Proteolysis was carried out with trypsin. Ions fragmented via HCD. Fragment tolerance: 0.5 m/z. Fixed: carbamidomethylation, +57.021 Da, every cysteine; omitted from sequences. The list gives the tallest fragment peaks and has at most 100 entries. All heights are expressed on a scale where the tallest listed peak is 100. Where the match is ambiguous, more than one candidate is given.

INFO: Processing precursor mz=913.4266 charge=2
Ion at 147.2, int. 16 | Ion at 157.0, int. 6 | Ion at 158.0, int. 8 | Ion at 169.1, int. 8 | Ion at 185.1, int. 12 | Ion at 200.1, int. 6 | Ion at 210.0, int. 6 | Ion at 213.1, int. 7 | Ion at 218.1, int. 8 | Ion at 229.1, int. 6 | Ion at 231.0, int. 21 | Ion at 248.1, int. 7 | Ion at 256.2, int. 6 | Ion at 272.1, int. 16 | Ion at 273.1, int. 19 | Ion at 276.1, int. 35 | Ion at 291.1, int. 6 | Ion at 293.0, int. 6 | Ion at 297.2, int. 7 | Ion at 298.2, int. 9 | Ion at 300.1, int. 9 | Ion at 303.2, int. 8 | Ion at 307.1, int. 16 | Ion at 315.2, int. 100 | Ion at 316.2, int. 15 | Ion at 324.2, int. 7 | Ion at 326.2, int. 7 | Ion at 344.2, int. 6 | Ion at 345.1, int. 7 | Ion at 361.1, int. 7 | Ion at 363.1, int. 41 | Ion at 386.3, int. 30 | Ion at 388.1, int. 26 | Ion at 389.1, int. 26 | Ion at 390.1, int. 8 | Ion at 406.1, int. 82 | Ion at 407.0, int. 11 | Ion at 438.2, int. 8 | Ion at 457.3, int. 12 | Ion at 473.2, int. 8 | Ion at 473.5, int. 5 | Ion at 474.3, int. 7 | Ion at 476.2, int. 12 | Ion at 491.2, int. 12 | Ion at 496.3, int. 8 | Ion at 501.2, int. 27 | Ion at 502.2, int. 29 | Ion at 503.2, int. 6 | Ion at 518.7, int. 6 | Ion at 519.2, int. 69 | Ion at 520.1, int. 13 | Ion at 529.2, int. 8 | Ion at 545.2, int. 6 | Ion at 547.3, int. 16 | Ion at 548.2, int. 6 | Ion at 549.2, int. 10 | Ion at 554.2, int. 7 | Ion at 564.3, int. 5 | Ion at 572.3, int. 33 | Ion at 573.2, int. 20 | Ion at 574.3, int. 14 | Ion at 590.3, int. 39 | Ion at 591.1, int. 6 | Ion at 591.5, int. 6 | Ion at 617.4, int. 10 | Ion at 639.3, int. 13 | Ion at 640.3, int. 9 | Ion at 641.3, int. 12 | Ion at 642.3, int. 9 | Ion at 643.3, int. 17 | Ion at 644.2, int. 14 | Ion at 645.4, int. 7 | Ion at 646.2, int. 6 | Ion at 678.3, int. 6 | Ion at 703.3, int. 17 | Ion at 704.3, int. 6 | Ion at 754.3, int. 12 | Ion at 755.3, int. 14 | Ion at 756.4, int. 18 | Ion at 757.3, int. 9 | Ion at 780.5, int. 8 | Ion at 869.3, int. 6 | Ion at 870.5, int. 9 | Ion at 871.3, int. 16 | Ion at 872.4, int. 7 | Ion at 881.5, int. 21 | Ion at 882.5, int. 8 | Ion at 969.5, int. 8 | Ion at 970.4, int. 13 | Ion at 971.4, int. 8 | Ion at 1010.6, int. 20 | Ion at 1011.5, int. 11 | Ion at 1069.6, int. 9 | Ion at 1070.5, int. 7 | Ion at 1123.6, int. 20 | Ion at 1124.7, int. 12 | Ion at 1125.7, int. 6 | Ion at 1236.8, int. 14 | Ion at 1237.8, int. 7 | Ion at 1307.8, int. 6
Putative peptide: [Carbamyl]-SCDLALLETYCAAPAK
Probability: 85%
Modifications: carbamylation on the N-terminus
Theoretical neutral mass: 1824.8386 Da
Cleavages seen: 14 of 15
Order not fixed by the main ion series: S1-C2
Fragment ions:
m/z 147.2: y_1
m/z 218.1: y_2
m/z 315.2: y_3
m/z 386.3: y_4
m/z 457.3: y_5
m/z 617.4: y_6
m/z 780.5: y_7
m/z 881.5: y_8
m/z 1010.6: y_9
m/z 1123.6: y_10
m/z 1236.8: y_11
m/z 1307.8: y_12
m/z 291.1: b_2
m/z 406.1: b_3
m/z 519.2: b_4
m/z 590.3: b_5
m/z 703.3: b_6
m/z 200.1: y_2-H2O
m/z 297.2: y_3-H2O
m/z 298.2: y_3-NH3
m/z 273.1: b_2-H2O
m/z 388.1: b_3-H2O
m/z 501.2: b_4-H2O
m/z 572.3: b_5-H2O
m/z 491.2: a_4
m/z 407.0: b_3+i
m/z 520.1: b_4+i
m/z 591.1: b_5+i
m/z 704.3: b_6+i
m/z 882.5: y_8+i
m/z 1011.5: y_9+i
m/z 1124.7: y_10+i
m/z 1237.8: y_11+i